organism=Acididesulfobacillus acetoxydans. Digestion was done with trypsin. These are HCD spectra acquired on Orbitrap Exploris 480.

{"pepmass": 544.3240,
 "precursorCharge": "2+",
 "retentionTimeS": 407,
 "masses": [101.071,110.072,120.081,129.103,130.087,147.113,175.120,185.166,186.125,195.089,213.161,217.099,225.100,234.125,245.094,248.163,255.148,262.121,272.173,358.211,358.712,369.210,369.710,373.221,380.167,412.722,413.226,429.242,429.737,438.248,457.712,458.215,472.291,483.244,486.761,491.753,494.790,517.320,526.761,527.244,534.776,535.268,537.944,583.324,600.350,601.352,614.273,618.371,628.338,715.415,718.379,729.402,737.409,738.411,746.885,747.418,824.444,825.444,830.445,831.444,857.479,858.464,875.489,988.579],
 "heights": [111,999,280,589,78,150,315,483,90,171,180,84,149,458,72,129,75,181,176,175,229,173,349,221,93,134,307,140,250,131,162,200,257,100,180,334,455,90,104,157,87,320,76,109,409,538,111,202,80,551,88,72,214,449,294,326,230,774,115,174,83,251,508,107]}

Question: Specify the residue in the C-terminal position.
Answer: Lysine, symbol K.

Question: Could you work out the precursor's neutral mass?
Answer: It is 1086.633 Da, since (m/z − 1.00728) × 2 gives that value.

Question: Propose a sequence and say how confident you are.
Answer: {"VLQEKEITK": 0.99}

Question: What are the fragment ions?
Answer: imm Q at 101.071; y1-H2O at 129.103; y1-NH3 at 130.087; y1 at 147.113; a2 at 185.166; b2 at 213.161; y2 at 248.163; y7-H2O²⁺ at 429.242; y7-NH3²⁺ at 429.737; y7²⁺ at 438.248; y8²⁺ at 494.790; y7-H2O at 857.479; y7-NH3 at 858.464; y7 at 875.489; y8 at 988.579
Another precursor seems to contribute: NFSHQVTPR/2 at m/z 543.28, with y1 at 175.120; b2 at 262.121; y2 at 272.173; y3 at 373.221; y4 at 472.291; y5 at 600.350; b5 at 614.273; y6 at 737.409; y7 at 824.444